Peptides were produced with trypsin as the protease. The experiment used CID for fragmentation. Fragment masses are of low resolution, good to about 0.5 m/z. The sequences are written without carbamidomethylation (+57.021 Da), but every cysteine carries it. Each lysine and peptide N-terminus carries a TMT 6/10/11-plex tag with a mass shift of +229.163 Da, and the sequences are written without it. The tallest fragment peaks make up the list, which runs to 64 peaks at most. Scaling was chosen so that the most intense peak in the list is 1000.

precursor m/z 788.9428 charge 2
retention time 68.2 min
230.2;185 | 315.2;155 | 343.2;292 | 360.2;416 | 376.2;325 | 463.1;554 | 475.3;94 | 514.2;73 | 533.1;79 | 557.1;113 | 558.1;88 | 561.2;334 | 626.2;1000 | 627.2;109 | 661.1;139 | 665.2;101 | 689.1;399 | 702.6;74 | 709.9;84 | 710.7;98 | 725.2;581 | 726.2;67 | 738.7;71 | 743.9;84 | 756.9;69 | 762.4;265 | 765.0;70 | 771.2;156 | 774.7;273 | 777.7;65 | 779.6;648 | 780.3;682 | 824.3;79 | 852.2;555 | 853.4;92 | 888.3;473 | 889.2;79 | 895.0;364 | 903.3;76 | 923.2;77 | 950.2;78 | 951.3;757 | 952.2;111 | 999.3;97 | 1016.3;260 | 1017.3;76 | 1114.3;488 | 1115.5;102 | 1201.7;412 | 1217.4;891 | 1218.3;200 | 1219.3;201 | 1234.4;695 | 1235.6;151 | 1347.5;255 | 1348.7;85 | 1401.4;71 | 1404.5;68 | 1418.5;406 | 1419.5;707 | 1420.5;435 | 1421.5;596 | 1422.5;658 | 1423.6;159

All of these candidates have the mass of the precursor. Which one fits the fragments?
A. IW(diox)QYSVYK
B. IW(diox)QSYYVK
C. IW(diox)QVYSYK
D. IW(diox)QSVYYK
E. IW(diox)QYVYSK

E - IW(diox)QYVYSK. Tally of matched b and y ions: 10 for A, 9 for B, 10 for C, 9 for D and 14 for E.

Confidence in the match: strong
Fragment annotation:
y3: 626.2
b5: 951.3
y7: 1234.4
parent-H2O 2+: 779.6
y4: 725.2
b4: 852.2
y2: 463.1
b6: 1114.3
y5: 888.3
b7: 1201.7
b3: 689.1
b2: 561.2
y1: 376.2
b1: 343.2
y6: 1016.3
a1: 315.2
y7 13C: 1235.6
a3: 661.1
b5 13C: 952.2
y3 13C: 627.2
b6 13C: 1115.5
y6-NH3: 999.3
b4 13C: 853.4
a4: 824.3
y5 13C: 889.2
a2: 533.1
y6 13C: 1017.3
y4 13C: 726.2